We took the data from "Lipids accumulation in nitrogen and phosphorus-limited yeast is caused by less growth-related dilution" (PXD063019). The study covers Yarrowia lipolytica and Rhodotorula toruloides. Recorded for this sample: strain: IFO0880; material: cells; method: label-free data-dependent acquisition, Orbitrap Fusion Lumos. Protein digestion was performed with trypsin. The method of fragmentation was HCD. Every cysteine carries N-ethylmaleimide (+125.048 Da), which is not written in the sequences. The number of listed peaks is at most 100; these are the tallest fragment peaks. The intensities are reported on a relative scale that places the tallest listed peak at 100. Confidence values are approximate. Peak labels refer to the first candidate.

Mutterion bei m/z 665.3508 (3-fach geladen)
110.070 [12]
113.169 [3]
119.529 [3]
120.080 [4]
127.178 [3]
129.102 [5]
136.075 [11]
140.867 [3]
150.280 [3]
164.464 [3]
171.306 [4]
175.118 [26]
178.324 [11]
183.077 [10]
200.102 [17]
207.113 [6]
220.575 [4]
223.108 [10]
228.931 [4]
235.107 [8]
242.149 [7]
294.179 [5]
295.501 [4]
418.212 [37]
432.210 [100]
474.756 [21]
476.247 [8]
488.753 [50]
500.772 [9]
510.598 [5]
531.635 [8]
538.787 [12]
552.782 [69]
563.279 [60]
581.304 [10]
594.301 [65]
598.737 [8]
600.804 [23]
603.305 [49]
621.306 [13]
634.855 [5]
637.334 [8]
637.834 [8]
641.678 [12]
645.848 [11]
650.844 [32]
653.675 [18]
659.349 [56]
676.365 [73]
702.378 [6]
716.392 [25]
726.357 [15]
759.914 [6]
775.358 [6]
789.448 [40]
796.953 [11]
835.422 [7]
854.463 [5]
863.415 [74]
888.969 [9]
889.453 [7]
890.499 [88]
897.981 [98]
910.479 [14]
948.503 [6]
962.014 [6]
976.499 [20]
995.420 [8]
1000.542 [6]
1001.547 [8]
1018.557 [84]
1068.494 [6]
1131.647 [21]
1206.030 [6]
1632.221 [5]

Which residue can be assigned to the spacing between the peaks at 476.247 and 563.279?
The spacing of 87.032 matches serine (S), whose residue mass is 87.032.

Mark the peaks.
432.210 -> b8++, 897.981 -> y16++, 890.499 -> y8, 1018.557 -> y9, 863.415 -> b8, 676.365 -> y6, 552.782 -> b10++, 594.301 -> b11-H2O++, 563.279 -> y5, 659.349 -> prec-H2O+++, 488.753 -> b9++, 603.305 -> b11++, 789.448 -> y7, 650.844 -> b12-H2O++, 175.118 -> y1, 716.392 -> b13++, 1131.647 -> y10, 976.499 -> b9, 200.102 -> b2, 726.357 -> b7, 910.479 -> b17++, 110.070 -> H immonium, 641.678 -> y17+++, 796.953 -> y14++, 183.077 -> b2-NH3, 500.772 -> y9-H2O++, 888.969 -> y16-H2O++, 476.247 -> y4, 835.422 -> a8, 242.149 -> internal-IQ, 962.014 -> y17++, 1000.542 -> y9-H2O, 759.914 -> b14++, 948.503 -> a9, 634.855 -> y11++, 854.463 -> y15++

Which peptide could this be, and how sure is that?
- AQSDRPAHIQTLISSVDR [confident]